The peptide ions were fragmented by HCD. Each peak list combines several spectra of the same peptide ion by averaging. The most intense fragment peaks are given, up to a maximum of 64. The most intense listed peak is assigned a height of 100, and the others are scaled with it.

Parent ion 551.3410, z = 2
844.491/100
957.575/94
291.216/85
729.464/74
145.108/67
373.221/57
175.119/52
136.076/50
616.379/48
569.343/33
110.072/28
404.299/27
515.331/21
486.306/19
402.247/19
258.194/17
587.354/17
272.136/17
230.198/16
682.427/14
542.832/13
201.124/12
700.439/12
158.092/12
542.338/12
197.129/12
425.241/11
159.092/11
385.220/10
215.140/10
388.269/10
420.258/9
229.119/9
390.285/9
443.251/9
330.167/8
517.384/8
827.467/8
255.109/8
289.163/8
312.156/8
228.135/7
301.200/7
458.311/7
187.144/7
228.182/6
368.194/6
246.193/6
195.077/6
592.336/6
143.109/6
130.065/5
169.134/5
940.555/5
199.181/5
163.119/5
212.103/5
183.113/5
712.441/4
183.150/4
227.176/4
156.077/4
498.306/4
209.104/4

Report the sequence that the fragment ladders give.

At charge 2+, a precursor m/z of 551.3410 gives a neutral mass of 1100.667 Da.

The y ions, taken from the C-terminus, build up from water plus a proton (19.018):
y1 175.119: +156.101 = R
y2 289.163: +114.044 = N
y3 402.247: +113.084 = L/I
y4 515.331: +113.084 = L/I
y5 616.379: +101.048 = T
y6 729.464: +113.085 = L/I
y7 844.491: +115.027 = D
How far from the last y ion to MH+? 257.18 = L/I with the terminal +144.10

b ladder from the N-terminus, baseline proton = 1.007:
b1 258.194: +257.187 = L/I with the terminal +144.10
b2 373.221: +115.027 = D
b3 486.306: +113.085 = L/I
b4 587.354: +101.048 = T
b5 700.439: +113.085 = L/I
Delta (MH+ - H2O - last b): 383.23 = an unresolved gap

The spectrum matches [iTRAQ4plex]-IDLTLLNR, whose calculated mass is 1100.668 Da. Telling L from I takes more than these masses.

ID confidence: almost certain
Ion assignments: 844.491 y7; 729.464 y6; 145.108 cleaved tag; 373.221 b2; 175.119 y1; 616.379 y5; 569.343 b4-H2O; 515.331 y4; 486.306 b3; 402.247 y3; 258.194 b1; 587.354 b4; 272.136 y2-NH3; 230.198 a1; 682.427 b5-H2O; 542.832 precursor-NH3++; 201.124 internal DL-CO; 700.439 b5; 158.092 y1-NH3; 542.338 precursor-H2O++; 197.129 internal LT-H2O; 385.220 y3-NH3; 215.140 internal LT; 229.119 internal DL; 443.251 internal DLTL; 330.167 internal DLT; 827.467 y7-NH3; 289.163 y2; 312.156 internal DLT-H2O; 228.135 internal LN; 458.311 a3; 187.144 internal LT-CO; 199.181 internal LL-CO; 712.441 y6-NH3; 227.176 internal LL; 498.306 y4-NH3